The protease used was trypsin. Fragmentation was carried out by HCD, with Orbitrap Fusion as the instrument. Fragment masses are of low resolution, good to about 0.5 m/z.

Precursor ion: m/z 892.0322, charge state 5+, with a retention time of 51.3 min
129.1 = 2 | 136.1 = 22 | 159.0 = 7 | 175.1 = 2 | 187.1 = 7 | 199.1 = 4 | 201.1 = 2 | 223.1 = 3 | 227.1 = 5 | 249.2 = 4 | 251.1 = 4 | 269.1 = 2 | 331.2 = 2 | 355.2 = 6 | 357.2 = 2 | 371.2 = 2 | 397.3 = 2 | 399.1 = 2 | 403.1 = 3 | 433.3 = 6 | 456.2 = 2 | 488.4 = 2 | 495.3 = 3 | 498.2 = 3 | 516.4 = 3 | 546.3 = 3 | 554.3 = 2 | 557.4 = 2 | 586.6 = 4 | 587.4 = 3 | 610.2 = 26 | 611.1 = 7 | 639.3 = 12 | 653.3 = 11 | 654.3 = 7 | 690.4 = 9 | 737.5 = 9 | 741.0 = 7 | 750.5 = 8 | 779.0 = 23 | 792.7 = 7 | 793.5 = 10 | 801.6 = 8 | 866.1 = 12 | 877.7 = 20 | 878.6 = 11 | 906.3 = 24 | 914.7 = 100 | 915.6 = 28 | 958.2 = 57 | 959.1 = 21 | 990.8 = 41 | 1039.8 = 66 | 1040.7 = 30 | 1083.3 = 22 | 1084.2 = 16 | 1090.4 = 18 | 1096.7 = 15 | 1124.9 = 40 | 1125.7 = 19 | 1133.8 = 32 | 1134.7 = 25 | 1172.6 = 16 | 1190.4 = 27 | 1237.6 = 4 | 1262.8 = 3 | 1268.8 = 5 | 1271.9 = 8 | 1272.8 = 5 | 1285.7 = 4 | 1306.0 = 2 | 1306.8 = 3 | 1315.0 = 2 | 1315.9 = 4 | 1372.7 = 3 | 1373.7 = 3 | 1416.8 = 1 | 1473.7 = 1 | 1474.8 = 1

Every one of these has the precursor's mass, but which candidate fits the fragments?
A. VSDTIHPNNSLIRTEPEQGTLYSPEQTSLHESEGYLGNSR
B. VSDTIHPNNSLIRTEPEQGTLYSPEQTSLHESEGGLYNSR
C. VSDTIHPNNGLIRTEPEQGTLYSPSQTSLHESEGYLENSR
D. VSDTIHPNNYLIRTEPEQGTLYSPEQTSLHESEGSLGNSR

D

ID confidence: 0.99
Identified fragments:
* 136.1 = immonium Y
* 159.0 = a2
* 175.1 = y1
* 187.1 = b2
* 403.1 = b4
* 433.3 = y4
* 498.2 = b5-18
* 516.4 = b5
* 546.3 = y5
* 653.3 = b6
* 690.4 = y7
* 737.5 = y14(2+)
* 750.5 = b7
* 801.6 = y15(2+)
* 866.1 = y16(2+)
* 877.7 = b15(2+)
* 906.3 = y9
* 914.7 = y17(2+)
* 958.2 = y18(2+)
* 990.8 = b17(2+)
* 1039.8 = y19(2+)
* 1083.3 = b19(2+)
* 1124.9 = b20-18(2+)
* 1133.8 = b20(2+)
* 1172.6 = y11
* 1190.4 = b21(2+)
* 1237.6 = b11-17
* 1271.9 = b22(2+)
* 1285.7 = y12
* 1372.7 = y13
* 1373.7 = y13 isotope
* 1473.7 = y14